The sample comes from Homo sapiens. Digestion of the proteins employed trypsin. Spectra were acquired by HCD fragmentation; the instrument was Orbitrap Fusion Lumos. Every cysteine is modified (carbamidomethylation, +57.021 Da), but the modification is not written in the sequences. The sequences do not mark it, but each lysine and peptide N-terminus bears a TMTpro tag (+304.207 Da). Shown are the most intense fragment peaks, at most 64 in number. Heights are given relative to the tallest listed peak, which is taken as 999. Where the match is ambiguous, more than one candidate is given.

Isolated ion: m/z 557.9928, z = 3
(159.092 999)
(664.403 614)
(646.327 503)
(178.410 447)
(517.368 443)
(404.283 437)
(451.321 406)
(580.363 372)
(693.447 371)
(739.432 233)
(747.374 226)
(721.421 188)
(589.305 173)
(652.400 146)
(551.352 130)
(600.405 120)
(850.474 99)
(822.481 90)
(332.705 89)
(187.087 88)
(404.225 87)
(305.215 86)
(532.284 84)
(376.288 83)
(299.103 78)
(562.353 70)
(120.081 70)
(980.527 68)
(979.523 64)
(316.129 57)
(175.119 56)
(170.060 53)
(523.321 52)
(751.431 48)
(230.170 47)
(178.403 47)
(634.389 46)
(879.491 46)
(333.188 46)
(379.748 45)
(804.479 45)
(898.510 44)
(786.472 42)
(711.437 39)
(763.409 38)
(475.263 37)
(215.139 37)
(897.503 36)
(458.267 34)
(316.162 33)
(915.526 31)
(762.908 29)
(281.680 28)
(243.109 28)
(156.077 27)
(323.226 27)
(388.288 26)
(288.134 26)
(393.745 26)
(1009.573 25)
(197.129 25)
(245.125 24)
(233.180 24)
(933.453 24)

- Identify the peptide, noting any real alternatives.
  * VLM[Oxidation]WELEK, near certain

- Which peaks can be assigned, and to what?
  [(451.321, "y_1+"), (580.363, "y_2+"), (693.447, "y_3+"), (404.283, "b_1+"), (517.368, "b_2+"), (664.403, "b_3+"), (979.523, "b_5+"), (562.353, "y_2-H2O+"), (281.680, "y_2-H2O++"), (804.479, "y_4-H2O+"), (600.405, "b_3-CH4SO+"), (915.526, "b_5-CH4SO+"), (376.288, "a_1+"), (288.134, "int. WE-CO"), (316.129, "int. WE"), (159.092, "immonium W"), (305.215, "tag ion"), (980.527, "b_5+ iso1")]

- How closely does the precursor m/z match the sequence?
  That is an error of +0.2 ppm, since the calculated m/z is 557.9927.

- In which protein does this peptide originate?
  Eukaryotic translation initiation factor 3 subunit H (EIF3H, O15372), residues 213 to 220.